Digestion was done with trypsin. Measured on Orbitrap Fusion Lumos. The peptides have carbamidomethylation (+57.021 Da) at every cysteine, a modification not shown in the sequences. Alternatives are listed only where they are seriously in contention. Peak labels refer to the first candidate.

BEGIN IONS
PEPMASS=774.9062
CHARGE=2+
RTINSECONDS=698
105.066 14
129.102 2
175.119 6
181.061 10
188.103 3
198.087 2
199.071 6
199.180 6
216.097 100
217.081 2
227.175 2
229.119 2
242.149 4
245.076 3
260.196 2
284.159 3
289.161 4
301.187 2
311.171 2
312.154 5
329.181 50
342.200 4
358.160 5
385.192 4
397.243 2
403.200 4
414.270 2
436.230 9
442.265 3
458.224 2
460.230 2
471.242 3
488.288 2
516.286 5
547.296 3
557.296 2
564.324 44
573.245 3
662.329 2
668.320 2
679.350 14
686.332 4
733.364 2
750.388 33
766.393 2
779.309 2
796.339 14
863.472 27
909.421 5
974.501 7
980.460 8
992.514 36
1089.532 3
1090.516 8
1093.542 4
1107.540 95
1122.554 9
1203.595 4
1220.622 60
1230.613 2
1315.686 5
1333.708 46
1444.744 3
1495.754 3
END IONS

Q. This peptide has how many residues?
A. 13 residues.

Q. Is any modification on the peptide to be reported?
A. No reportable modification.

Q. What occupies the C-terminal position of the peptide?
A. It is arginine (R).

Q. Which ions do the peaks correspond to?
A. y(1) 175.119, y(2) 289.161, y(3) 436.230, y(4) 564.324, y(5) 679.350, y(6) 750.388, y(7) 863.472, y(8) 992.514, y(9) 1107.540, y(10) 1220.622, y(11) 1333.708, b(2) 216.097, b(3) 329.181, b(4) 442.265, b(5) 557.296, b(6) 686.332, y(4)-NH3 547.296, y(5)-NH3 662.329, y(6)-NH3 733.364, y(8)-H2O 974.501, y(9)-H2O 1089.532, y(9)-NH3 1090.516, y(10)-NH3 1203.595, y(11)-H2O 1315.686, y(12)-NH3 1444.744, b(2)-H2O 198.087, b(2)-NH3 199.071, b(3)-H2O 311.171, b(3)-NH3 312.154, b(6)-H2O 668.320, a(2) 188.103, a(3) 301.187, a(4) 414.270, precursor-NH3²⁺ 766.393, internal LI-CO 199.180, internal DE-CO 217.081, internal LI 227.175, internal ID 229.119, internal QL 242.149, internal DE 245.076, internal LID 342.200, internal IDE 358.160, internal LIDE 471.242

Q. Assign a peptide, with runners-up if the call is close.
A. SQLIDELADKFNR
Estimated probability: 0.99

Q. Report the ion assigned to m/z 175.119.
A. The signal at m/z 175.119 corresponds to y(1), namely the last residue (R), charge 1+.

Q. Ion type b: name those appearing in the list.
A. b2, b3, b4, b5 and b6.

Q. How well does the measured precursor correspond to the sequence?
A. A theoretical m/z of 774.9045 puts the error at +2.2 ppm.